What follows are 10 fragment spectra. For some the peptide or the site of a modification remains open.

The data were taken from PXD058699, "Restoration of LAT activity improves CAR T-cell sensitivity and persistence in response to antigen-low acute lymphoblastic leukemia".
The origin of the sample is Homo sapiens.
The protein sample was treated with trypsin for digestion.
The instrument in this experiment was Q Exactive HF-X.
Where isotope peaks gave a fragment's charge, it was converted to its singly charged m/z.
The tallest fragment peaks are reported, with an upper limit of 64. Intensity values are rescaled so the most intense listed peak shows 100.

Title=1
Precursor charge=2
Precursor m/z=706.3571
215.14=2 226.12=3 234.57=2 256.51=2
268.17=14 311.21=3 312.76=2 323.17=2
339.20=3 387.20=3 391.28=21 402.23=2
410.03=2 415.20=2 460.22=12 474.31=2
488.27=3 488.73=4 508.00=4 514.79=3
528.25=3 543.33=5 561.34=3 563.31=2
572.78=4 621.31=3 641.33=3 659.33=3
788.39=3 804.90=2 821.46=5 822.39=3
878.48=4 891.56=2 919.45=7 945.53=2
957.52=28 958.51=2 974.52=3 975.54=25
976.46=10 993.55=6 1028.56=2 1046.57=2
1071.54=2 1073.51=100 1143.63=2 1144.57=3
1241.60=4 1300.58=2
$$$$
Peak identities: y3 = 391.28, y5 = 659.33, y6 = 822.39, y7 = 919.45, y7^2 = 460.22, y8 = 976.46, y8^2 = 488.73, y9 = 1073.51, y10^2 = 572.78, y11 = 1241.60, y11^2 = 621.31, b3 = 268.17, b4 = 339.20, y4-H3PO4 = 474.31, y5-H3PO4 = 561.34, y7-H3PO4 = 821.46, y8-H3PO4 = 878.48, y9-H3PO4 = 975.54, y9-H3PO4^2 = 488.27, y9-H2O^2 = 528.25, y10-H3PO4 = 1046.57, y11-H3PO4 = 1143.63, a4 = 311.21, int APG = 226.12, int PAPG = 323.17, int PGPY = 415.20
Peptide candidates:
1. GLPAPGPYST(+79.97)PLR(+6.02) (prob. 85%)
2. GLPAPGPYS(+79.97)TPLR(+6.02) (prob. 10%)
Same sequence; the site is what is uncertain.
Mass error: -0.5 ppm
Precursor neutral mass: 1410.700 Da

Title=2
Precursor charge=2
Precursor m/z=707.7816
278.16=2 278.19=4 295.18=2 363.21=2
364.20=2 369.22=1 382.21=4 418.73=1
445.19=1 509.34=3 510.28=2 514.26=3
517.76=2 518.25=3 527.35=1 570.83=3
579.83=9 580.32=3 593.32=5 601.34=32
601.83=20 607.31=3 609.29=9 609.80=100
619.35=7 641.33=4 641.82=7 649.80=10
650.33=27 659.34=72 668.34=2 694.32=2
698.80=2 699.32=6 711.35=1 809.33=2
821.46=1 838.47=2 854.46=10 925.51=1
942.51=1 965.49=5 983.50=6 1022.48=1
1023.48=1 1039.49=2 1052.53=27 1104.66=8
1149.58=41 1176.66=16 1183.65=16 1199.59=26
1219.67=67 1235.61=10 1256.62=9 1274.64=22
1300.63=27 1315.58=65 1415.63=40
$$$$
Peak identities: y3 = 369.22, y6^2 = 363.21, y7 = 854.46, y8 = 983.50, y7-H2O^2 = 418.73, y8-H2O = 965.49, y9-H3PO4 = 1052.53, y10-H3PO4 = 1149.58, precursor-H2O^2 = 698.80
Peptide candidates:
1. S(+79.97)PS(+79.97)EER(+6.02)GHSTR(+6.02) (prob. 90%)
Mass error: +0.6 ppm
Precursor neutral mass: 1413.549 Da

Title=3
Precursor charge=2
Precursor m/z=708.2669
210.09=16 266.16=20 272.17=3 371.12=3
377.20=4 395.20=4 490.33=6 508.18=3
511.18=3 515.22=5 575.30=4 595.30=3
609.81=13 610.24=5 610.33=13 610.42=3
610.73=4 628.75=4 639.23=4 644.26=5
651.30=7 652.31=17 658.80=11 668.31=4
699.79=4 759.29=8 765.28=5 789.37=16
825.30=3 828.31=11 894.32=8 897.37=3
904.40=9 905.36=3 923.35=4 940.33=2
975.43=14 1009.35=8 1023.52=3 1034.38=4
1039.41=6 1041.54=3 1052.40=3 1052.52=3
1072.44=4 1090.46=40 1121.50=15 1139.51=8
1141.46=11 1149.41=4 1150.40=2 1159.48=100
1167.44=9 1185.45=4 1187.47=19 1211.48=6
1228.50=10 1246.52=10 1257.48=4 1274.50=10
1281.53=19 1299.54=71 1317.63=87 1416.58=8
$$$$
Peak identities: y2 = 266.16, y3 = 395.20, y5 = 595.30, y6 = 652.31, y7 = 789.37, y8 = 904.40, y9 = 975.43, y10 = 1090.46, y11 = 1257.48, b10^2 = 511.18, b11 = 1150.40, y3-H2O = 377.20, y10-H2O = 1072.44, y11-H3PO4 = 1159.48, y12-H3PO4 = 1246.52, b10-H3PO4 = 923.35, b11-H3PO4 = 1052.40, b12-H3PO4 = 1167.44
Peptide candidates:
1. ASS(+79.97)DADHGAEEDK(+4.03) (prob. 95%)
Mass error: +0.3 ppm
Precursor neutral mass: 1414.519 Da

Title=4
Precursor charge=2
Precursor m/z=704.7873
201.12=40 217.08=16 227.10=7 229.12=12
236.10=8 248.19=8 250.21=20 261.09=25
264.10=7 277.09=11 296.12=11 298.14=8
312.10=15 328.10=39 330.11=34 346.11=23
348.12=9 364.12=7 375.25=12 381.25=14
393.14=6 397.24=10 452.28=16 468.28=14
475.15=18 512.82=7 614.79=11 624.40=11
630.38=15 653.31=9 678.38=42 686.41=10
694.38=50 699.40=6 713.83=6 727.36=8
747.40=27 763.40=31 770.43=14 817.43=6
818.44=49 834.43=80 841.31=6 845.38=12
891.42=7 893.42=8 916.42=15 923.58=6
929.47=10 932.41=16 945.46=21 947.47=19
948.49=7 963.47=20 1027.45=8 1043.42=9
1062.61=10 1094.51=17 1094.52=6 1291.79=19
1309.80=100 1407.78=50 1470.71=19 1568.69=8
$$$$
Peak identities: y2 = 250.21, y3 = 381.25, y4 = 452.28, y6 = 678.38, y7 = 845.38, y8 = 916.42, b2 = 217.08, b3 = 364.12, y7-H3PO4 = 747.40, y8-H3PO4 = 818.44, y9-H3PO4 = 947.47, y9-H2O = 1027.45, y10-H3PO4 = 1094.52, b3-H2O = 346.11, b4-H2O = 475.15, int PEA = 298.14, int M(+15.99)EA-H2O = 330.11, int M(+15.99)EA = 348.12, y9-H3PO4+i = 948.49
Peptide candidates:
1. ESM(+15.99)EAS(+79.97)PEAMVK(+4.03) (prob. 99%)
Mass error: -0.0 ppm
Precursor neutral mass: 1407.560 Da

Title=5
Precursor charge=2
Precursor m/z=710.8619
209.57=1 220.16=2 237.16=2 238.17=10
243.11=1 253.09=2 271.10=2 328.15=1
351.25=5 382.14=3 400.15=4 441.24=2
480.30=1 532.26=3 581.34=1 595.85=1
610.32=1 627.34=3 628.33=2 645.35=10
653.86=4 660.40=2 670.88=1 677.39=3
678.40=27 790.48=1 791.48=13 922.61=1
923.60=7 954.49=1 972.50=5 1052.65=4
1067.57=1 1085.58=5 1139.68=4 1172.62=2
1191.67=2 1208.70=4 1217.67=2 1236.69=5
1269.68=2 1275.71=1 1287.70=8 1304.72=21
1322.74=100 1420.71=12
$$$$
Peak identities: y2 = 238.17, y3 = 351.25, y4 = 480.30, y5 = 581.34, y6 = 678.40, y7 = 791.48, y8 = 923.60, y9 = 1052.65, y10^2 = 610.32, y2-H2O = 220.16, y11-H3PO4 = 1208.70, b3-H3PO4 = 271.10, b4-H3PO4 = 400.15, b5-H3PO4 = 532.26, b6-H3PO4 = 645.35, b9-H3PO4 = 972.50, b10-H3PO4 = 1085.58, b11-H3PO4 = 1172.62, precursor = 1420.71, int PTE = 328.15, int LPTE = 441.24
Peptide candidates:
1. NSS(+79.97)EK(+4.03)LPTELSK(+4.03) (prob. 55%)
2. NS(+79.97)SEK(+4.03)LPTELSK(+4.03) (prob. 45%)
Same sequence; the site is what is uncertain.
Precursor neutral mass: 1419.709 Da

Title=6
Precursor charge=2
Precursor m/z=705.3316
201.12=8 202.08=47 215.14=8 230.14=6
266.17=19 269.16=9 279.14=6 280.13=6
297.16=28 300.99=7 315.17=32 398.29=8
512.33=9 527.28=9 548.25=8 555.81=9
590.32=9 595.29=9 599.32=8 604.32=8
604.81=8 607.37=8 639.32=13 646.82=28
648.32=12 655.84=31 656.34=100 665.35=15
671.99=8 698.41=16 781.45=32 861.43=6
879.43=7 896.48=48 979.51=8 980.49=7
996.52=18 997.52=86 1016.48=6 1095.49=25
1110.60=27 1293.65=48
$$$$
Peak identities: y2 = 266.17, y3 = 398.29, y4 = 512.33, y5 = 698.41, y6 = 879.43, y8 = 1095.49, y8^2 = 548.25, y9^2 = 604.81, y10^2 = 648.32, b2 = 202.08, b3 = 315.17, y6-H3PO4 = 781.45, y6-H2O = 861.43, y7-H3PO4 = 896.48, y8-H3PO4 = 997.52, y9-H3PO4 = 1110.60, y9-H3PO4^2 = 555.81, y10-H3PO4^2 = 599.32, y10-H2O^2 = 639.32, b3-H2O = 297.16, precursor-H3PO4^2 = 656.34, int SL = 201.12, int LT = 215.14
Peptide candidates:
1. NSLTDT(+79.97)WNK(+4.03)DK(+4.03) (prob. 99%)
Mass error: +0.8 ppm
Precursor neutral mass: 1408.649 Da

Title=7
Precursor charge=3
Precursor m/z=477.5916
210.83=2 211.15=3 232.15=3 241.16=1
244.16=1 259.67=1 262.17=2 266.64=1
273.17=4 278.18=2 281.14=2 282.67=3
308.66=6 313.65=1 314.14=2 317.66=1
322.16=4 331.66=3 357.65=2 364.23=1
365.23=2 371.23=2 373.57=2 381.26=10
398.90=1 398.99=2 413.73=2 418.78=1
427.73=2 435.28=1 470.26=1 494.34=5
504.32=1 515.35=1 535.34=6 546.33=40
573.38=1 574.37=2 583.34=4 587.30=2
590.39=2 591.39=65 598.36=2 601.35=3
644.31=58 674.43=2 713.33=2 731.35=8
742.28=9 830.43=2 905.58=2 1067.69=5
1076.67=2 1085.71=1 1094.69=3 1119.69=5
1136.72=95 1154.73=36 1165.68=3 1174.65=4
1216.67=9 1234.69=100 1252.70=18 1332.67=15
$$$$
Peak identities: y3 = 371.23, y5 = 587.30, y7 = 731.35, y8 = 830.43, b2 = 262.17, b5 = 601.35, y7-H2O = 713.33, b2-H2O = 244.16, b4-H2O = 470.26, b5-H2O = 583.34
Peptide candidates:
1. EK(+4.03)EPIVGSTDYGK(+4.03) (prob. 80%)
Precursor neutral mass: 1429.753 Da

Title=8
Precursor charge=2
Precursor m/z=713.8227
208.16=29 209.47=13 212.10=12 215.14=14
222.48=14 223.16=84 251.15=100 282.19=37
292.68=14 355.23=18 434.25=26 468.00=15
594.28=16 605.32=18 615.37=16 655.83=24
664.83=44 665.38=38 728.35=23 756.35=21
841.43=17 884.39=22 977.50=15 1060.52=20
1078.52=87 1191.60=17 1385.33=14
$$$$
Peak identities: y2 = 208.16, y3 = 355.23, y5 = 605.32, b2 = 251.15, y9-H3PO4 = 977.50, y10-H3PO4 = 1078.52, y11-H3PO4 = 1191.60, a2 = 223.16, precursor-H3PO4^2 = 664.83, int LT = 215.14
Peptide candidates:
1. HLTS(+79.97)MATSYFGK(+4.03) (prob. 70%)
2. HLTSMAT(+79.97)SYFGK(+4.03) (prob. 10%)
3. HLT(+79.97)SMATSYFGK(+4.03) (prob. 10%)
Same sequence; the site is what is uncertain.
Precursor neutral mass: 1425.631 Da

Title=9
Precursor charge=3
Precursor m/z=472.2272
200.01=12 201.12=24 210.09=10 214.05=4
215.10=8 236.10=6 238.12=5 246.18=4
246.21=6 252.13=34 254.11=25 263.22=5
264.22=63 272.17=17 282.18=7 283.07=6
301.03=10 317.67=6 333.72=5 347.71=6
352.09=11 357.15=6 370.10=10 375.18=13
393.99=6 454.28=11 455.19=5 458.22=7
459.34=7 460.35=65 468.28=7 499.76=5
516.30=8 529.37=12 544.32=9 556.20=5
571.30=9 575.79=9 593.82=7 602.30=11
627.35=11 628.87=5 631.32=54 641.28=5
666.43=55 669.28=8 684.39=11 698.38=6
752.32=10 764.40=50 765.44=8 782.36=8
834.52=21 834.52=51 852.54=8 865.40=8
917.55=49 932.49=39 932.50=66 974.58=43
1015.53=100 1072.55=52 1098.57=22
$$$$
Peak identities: y2 = 264.22, y4 = 460.35, y5 = 627.35, y6 = 764.40, y8 = 932.49, b2 = 201.12, y2-H2O = 246.21, y5-H3PO4 = 529.37, y6-H3PO4 = 666.43, y6-H3PO4^2 = 333.72, y8-H3PO4 = 834.52, y9-H3PO4 = 1015.53, y11-H3PO4^2 = 602.30, int STT(+79.97)-H2O = 352.09, int STT(+79.97) = 370.10, int PAHS(+79.97)PV = 669.28
Peptide candidates:
1. LSTT(+79.97)PAHS(+79.97)PVLK(+4.03) (prob. 55%)
2. LST(+79.97)TPAHS(+79.97)PVLK(+4.03) (prob. 25%)
3. LS(+79.97)TTPAHS(+79.97)PVLK(+4.03) (prob. 15%)
Same sequence; the site is what is uncertain.
Precursor neutral mass: 1413.660 Da

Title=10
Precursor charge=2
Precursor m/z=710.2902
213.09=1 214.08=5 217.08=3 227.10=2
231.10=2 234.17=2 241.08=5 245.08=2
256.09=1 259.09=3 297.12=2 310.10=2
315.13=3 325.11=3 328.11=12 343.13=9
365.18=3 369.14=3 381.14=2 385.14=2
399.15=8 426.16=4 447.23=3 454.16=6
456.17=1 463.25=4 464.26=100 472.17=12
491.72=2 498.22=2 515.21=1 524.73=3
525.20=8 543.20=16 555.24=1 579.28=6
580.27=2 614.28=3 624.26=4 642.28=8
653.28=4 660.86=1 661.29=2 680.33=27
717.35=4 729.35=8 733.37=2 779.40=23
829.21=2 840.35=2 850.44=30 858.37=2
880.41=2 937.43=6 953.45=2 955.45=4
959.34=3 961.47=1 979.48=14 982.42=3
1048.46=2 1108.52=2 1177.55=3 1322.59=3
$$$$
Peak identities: y4 = 464.26, y5 = 579.28, y6 = 680.33, y7 = 779.40, y8 = 850.44, y9 = 979.48, y10 = 1108.52, y4-NH3 = 447.23, y9-H2O = 961.47, y11-H2O = 1177.55, b3-H3PO4 = 214.08, b4-H3PO4 = 343.13, b5-H3PO4 = 472.17, b6-H3PO4 = 543.20, b7-H3PO4 = 642.28, int DP = 213.09, int SE = 217.08, int EE-CO = 231.10, int EE-H2O = 241.08, int EE = 259.09, int DPGE = 399.15
Peptide candidates:
1. S(+79.97)GSEEAVTDPGER(+6.02) (prob. 60%)
2. SGS(+79.97)EEAVTDPGER(+6.02) (prob. 40%)
Same sequence; the site is what is uncertain.
Precursor neutral mass: 1418.566 Da